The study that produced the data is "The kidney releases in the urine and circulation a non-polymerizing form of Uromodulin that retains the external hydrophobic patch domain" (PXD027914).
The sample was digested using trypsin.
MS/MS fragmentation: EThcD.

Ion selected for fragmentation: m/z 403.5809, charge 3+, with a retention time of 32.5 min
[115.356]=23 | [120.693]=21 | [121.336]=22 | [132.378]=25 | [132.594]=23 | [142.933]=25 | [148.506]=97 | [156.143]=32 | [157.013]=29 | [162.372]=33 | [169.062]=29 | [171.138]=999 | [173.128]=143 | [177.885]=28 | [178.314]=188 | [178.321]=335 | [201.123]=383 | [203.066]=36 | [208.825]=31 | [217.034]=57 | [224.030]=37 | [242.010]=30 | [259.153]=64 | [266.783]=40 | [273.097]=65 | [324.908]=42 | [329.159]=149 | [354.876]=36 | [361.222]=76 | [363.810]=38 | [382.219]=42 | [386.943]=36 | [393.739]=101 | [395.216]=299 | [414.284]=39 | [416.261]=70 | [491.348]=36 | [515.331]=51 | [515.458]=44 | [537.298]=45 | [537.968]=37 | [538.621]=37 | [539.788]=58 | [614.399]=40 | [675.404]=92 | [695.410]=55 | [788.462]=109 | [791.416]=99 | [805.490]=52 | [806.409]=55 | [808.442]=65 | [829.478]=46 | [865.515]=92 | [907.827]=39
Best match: RVWHVVATLK (confidence 90%)
Elemental formula: C57H93N17O12; Monoisotopic mass: 1207.7190 Da; Share of listed intensity explained: 6%; Precursor neutral mass: 1207.721 Da
Fragment ions:
416.261 → z_4
515.331 → z_5
614.399 → z_6
695.410 → c_5
865.515 → c_7